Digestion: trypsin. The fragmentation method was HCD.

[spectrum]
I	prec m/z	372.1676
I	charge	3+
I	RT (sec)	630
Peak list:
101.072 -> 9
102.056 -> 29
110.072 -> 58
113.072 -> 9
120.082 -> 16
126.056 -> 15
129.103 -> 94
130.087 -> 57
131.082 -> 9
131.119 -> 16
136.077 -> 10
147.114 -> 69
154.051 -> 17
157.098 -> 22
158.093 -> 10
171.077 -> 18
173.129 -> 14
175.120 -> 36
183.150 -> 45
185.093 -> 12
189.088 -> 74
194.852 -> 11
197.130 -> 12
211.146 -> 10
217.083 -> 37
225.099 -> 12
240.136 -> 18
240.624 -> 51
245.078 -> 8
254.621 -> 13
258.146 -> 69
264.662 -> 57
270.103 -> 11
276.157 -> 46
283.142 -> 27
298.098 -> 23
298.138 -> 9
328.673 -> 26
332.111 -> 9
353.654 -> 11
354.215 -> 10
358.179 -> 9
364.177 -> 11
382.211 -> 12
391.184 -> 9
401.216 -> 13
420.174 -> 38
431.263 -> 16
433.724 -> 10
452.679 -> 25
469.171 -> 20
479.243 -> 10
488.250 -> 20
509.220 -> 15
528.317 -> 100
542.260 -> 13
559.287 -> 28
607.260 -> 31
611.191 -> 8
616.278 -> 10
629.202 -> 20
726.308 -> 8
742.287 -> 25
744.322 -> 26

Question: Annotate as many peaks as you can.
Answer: [(129.10, "y_1-H2O"), (258.15, "y_2-H2O"), (147.11, "y_1"), (110.07, "imm. H"), (130.09, "y_1-NH3"), (276.16, "y_2"), (183.15, "a_2"), (420.17, "b_7^2"), (607.26, "y_5"), (102.06, "imm. E"), (744.32, "y_6"), (452.68, "y_7^2"), (469.17, "internal HSED"), (509.22, "y_8^2"), (254.62, "b_4^2"), (353.65, "b_6-H2O^2"), (211.15, "b_2"), (298.14, "b_5^2"), (391.18, "y_3"), (332.11, "internal SED"), (726.31, "y_6-H2O")]

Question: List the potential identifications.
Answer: PLC(cam)HSEDEK, 99%